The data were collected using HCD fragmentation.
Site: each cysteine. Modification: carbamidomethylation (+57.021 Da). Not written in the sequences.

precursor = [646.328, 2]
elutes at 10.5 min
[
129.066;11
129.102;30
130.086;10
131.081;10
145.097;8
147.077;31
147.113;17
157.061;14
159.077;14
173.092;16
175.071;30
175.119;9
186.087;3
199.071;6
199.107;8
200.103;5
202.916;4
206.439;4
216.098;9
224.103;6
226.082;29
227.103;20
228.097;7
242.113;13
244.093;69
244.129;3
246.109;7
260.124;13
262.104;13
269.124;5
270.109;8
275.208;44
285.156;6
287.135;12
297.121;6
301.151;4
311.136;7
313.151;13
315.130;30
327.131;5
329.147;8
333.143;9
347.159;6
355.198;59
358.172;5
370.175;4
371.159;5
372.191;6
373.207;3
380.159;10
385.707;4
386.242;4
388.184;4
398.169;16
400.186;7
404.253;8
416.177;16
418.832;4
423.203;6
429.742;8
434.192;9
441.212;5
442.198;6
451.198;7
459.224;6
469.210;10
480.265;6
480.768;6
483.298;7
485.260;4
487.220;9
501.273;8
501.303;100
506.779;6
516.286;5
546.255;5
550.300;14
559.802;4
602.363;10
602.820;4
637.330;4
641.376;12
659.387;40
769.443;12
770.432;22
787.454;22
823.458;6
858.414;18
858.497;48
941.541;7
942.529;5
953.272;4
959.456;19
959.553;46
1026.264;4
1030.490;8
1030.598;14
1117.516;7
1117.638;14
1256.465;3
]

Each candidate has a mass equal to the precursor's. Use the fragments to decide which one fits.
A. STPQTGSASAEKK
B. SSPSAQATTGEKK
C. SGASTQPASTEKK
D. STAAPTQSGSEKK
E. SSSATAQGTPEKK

E, peptide SSSATAQGTPEKK. The matched b and y ions number 4 for A, 5 for B, 5 for C, 5 for D and 12 for E.

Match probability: 0.99
Labelled peaks: y4 501.303, b3-H2O 244.093, int PEK 355.198, y2 275.208, y6 659.387, a2 147.077, b4-H2O 315.130, b2 175.071, y1-H2O 129.102, y1 147.113, b5-H2O 416.177, y11-H2O++ 550.300, b2-H2O 157.061, int SAT 260.124, int SAT-H2O 242.113, b3 262.104, int QGT 287.135, y6-H2O 641.376, y1-NH3 130.086, y5 602.363, b4 333.143, b5 434.192, b6-H2O 487.220, y8++ 429.742, y3 404.253, y4-H2O 483.298, int SSA-H2O 228.097, int SSA 246.109, y9++ iso1 480.768, y9++ 480.265, y10-H2O++ 506.779, int SSAT 347.159, int ATAQ 372.191, int QGT-H2O 269.124, int TAQG 358.172, y12++ 602.820, y3-H2O 386.242, int TAQ 301.151, parent-H2O++ 637.330, y7-NH3++ 385.707, int ATA 244.129